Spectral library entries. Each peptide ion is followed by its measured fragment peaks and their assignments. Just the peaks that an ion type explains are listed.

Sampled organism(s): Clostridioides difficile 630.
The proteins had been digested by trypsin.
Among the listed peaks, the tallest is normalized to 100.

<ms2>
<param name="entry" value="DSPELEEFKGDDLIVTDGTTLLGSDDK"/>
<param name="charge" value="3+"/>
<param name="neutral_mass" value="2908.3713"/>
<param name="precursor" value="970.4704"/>
<mz>464.1986 503.2099 521.2203 634.3041 745.3391 747.3891 794.8705 795.3718 848.4369 929.3904 947.4010 949.4847 988.4927 1006.5048 1103.5208 1121.5280 1204.5697 1222.5725 1247.5540 1303.6353 1321.6455 1457.6459 1475.6545</mz>
<int>3 2 23 22 7 25 5 8 27 8 12 17 30 77 17 44 45 100 17 33 75 4 9</int>
<label>"y4" "y5-H2O" "y5" "y6" "internal PELEEF" "y7" "b14^2" "b14^2 iso1" "y8" "b8-H2O" "b8" "y9" "y10-H2O" "y10" "y11-H2O" "y11" "y12-H2O" "y12" "b11" "y13-H2O" "y13" "b13-H2O" "b13"</label>
</ms2>
ID confidence: very strong, 99%

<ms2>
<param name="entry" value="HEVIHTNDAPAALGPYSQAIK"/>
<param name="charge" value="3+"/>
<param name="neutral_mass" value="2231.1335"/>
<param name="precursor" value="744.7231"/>
<mz>509.2432 593.2888 806.4474 845.4599 863.4705 928.4405 946.4491 976.5549 999.4715 1017.4855 1047.5944 1118.6276 1215.6805 1238.5986 1256.6100 1286.7345 1351.6829 1369.6948 1401.7556 1408.7050 1426.7175 1972.9756 2086.0620</mz>
<int>2 3 48 3 100 2 5 35 15 42 25 9 3 7 19 11 6 15 4 6 14 2 5</int>
<label>"b9^2" "b11^2" "y7" "y8-H2O" "y8" "b8-H2O" "b8" "y9" "b9-H2O" "b9" "y10" "y11" "y12" "b12-H2O" "b12" "y13" "b13-H2O" "b13" "y14" "b14-H2O" "b14" "b19" "b20"</label>
</ms2>
ID confidence: very strong, 99%